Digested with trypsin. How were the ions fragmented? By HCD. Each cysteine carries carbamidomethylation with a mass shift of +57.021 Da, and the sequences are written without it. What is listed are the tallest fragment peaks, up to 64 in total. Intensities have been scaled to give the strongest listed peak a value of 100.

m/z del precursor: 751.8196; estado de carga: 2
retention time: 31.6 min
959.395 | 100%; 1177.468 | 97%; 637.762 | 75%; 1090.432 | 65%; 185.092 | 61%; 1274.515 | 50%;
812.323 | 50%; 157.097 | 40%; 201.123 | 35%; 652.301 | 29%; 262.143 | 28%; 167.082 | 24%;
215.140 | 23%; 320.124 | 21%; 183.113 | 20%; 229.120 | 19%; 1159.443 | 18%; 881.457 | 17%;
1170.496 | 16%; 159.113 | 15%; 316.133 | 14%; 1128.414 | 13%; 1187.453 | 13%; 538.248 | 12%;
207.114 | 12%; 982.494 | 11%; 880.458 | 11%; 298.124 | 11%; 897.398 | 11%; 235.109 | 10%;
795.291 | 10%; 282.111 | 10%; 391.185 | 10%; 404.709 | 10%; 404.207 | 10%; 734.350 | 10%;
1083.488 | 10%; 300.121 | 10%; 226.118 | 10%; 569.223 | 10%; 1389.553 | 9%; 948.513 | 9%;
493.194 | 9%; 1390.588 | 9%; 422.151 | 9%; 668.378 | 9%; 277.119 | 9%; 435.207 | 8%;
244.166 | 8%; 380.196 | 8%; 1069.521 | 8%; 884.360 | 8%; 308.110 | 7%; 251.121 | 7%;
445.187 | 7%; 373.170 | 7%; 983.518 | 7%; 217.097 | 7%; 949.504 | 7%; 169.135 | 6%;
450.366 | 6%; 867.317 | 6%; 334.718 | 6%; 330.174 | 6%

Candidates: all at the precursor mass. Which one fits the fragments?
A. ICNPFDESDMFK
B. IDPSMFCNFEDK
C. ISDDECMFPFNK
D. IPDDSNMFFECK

It is B, IDPSMFCNFEDK.

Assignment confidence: secure, 99%
Ions assigned:
157.097,PS-CO internal
167.082,PS-H2O internal
185.092,PS internal
201.123,a2
229.120,b2
262.143,y2
277.119,FE internal
282.111,DPS-H2O internal
298.124,PSM-H2O internal
300.121,DPS internal
316.133,PSM internal
373.170,y3-H2O
391.185,y3
422.151,FCN internal
538.248,y4
569.223,FCNF internal
637.762,y10 2+
652.301,y5
795.291,y6-NH3
812.323,y6
959.395,y7
1090.432,y8
1159.443,y9-H2O
1177.468,y9
1274.515,y10
1389.553,y11